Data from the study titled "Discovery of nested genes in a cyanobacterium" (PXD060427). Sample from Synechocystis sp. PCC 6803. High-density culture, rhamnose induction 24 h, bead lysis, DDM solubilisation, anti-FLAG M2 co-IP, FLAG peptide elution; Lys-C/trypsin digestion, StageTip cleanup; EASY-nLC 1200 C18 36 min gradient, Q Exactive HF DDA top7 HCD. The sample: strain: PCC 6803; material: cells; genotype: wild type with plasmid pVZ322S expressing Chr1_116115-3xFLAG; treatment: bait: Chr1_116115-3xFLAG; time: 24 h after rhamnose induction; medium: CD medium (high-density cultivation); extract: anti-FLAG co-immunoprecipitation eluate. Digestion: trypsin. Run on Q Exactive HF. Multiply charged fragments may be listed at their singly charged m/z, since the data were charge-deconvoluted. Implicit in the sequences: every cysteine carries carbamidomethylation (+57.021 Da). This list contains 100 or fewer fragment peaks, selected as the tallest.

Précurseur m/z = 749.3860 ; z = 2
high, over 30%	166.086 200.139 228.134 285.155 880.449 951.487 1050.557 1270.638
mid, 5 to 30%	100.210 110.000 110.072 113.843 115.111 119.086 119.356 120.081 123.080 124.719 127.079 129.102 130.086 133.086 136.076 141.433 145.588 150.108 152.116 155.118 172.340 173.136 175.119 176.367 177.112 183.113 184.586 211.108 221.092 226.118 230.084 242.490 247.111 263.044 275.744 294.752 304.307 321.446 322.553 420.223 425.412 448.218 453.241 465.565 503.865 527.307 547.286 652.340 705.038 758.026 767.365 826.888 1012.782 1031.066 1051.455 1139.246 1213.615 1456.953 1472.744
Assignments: 175.119 = y1 +R, 652.340 = y5, 767.365 = y6 +D, 880.449 = y7 +I, 951.487 = y8 +A, 1050.557 = y9 +V, 1213.615 = y10 +Y, 1270.638 = y11 +G, 228.134 = b2 +NL, 285.155 = b3 +G, 448.218 = b4 +Y, 547.286 = b5 +V, 211.108 = b2-NH3, 200.139 = a2, 420.223 = a4, 221.092 = internal GY, 136.076 = immonium Y
ID: NLGYVAIDVNTYR (confident, 99%)
Theoretical neutral mass: 1496.7623 Da
Intensity explained: 54%
Bonds covered: 8 of 12
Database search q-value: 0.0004
Protein: Sll1530 protein (sll1530, P74357)
Residues: 216-228
Order not fixed by the main ion series: N1-L2, V9-Y12